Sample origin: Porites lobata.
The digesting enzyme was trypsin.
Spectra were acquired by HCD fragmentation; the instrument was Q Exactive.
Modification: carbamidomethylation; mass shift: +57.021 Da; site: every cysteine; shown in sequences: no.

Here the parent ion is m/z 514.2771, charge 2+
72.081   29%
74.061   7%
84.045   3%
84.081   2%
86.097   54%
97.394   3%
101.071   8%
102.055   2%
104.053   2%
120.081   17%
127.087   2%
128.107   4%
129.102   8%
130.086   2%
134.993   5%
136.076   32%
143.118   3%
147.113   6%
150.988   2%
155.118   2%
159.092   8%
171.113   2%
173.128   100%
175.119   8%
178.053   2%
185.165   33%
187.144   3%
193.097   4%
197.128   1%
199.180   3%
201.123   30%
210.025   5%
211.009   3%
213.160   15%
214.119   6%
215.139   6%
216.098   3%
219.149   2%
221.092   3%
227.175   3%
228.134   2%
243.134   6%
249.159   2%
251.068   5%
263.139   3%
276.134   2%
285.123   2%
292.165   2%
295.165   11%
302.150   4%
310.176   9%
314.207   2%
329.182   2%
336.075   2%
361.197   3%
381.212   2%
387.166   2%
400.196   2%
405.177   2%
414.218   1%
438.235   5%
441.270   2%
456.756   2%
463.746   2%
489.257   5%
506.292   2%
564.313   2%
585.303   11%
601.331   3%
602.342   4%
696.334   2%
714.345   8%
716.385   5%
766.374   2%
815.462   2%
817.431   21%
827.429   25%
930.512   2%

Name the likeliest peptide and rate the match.
1) TVIEFGAYK (99%)

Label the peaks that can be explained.
72.081 immonium V
74.061 a1
84.045 immonium E-H2O
84.081 immonium K-NH3
86.097 immonium L/I
102.055 immonium E
120.081 immonium F
129.102 y1-H2O
130.086 y1-NH3
136.076 immonium Y
147.113 y1
173.128 a2
185.165 internal VI-CO
201.123 b2
213.160 internal VI
215.139 internal IE-CO
243.134 internal IE
276.134 internal FGA
292.165 y2-H2O
310.176 y2
314.207 b3
381.212 y3
405.177 internal EFGA
414.218 y7++
438.235 y4
585.303 y5
696.334 y6-H2O
714.345 y6
827.429 y7

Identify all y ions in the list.
y1, y2, y3, y4, y5, y6 and y7.

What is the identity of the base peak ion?
The peak at m/z 173.128 is assigned to a2, which represents the first 2 residues (TV), charge 1+, minus CO.

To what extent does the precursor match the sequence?
From the calculated m/z, 514.2766, an error of +1.0 ppm follows.

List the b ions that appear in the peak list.
b2 and b3.